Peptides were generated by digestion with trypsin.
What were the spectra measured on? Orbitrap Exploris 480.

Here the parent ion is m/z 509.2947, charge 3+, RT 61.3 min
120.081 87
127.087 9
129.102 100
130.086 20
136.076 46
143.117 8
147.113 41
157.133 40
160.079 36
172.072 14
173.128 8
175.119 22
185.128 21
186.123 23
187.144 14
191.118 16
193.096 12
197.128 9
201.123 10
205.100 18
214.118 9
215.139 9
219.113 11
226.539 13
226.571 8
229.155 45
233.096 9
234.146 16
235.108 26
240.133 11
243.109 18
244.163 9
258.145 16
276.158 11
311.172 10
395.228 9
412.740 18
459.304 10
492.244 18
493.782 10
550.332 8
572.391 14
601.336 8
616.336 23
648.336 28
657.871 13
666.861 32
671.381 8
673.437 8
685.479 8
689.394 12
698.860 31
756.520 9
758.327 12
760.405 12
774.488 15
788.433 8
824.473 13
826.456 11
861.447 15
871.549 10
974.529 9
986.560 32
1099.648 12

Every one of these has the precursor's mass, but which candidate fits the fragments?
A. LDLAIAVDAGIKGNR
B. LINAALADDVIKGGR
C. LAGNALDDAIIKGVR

Result: C, LAGNALDDAIIKGVR. The b and y ion matches total 1 for A, 1 for B and 12 for C.

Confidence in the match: firm
Annotation: 157.133 is a2, 175.119 is y1, 185.128 is b2, 459.304 is y4, 493.782 is y9^2+, 550.332 is y10^2+, 572.391 is y5, 671.381 is y13^2+, 685.479 is y6, 756.520 is y7, 871.549 is y8, 986.560 is y9, 1099.648 is y10